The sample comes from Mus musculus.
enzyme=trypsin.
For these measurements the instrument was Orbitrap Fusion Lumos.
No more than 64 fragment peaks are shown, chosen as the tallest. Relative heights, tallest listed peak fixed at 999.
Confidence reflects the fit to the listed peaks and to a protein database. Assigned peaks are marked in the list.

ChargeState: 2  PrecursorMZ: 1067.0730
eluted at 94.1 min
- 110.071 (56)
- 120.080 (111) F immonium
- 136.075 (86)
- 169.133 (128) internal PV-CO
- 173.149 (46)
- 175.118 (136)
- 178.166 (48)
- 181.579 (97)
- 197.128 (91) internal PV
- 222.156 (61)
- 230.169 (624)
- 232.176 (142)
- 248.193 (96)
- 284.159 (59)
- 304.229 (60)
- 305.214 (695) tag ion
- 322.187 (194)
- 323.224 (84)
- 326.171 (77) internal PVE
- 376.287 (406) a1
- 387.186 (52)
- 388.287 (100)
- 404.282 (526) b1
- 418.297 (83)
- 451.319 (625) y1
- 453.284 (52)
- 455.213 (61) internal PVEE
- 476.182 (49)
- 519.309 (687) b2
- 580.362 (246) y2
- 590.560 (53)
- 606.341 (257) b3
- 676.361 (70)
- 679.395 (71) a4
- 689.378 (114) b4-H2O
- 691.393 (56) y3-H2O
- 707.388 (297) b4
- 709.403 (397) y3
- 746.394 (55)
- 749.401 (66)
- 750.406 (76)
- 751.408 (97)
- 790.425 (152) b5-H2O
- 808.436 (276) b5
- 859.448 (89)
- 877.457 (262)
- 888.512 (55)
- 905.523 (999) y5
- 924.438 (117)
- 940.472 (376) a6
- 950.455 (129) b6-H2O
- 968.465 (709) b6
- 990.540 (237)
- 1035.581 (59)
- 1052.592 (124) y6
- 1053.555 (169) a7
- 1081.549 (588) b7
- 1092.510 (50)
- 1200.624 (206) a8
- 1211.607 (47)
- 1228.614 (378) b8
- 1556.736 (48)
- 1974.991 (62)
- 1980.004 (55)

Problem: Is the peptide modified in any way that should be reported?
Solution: Yes: a TMTpro tag on the N-terminus, carbamidomethylation on C6 and a TMTpro tag on K13.

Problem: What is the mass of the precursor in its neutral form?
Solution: The calculation (m/z − 1.00728) × 2 returns 2132.131 Da.

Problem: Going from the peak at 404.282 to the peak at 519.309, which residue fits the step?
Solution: The observed gap, 115.027, agrees with the residue mass of aspartate (D), 115.027.

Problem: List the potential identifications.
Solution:
- [TMTpro]-VDSTTC[Carbamidomethyl]LFPVEEK[TMTpro] [high, 99%]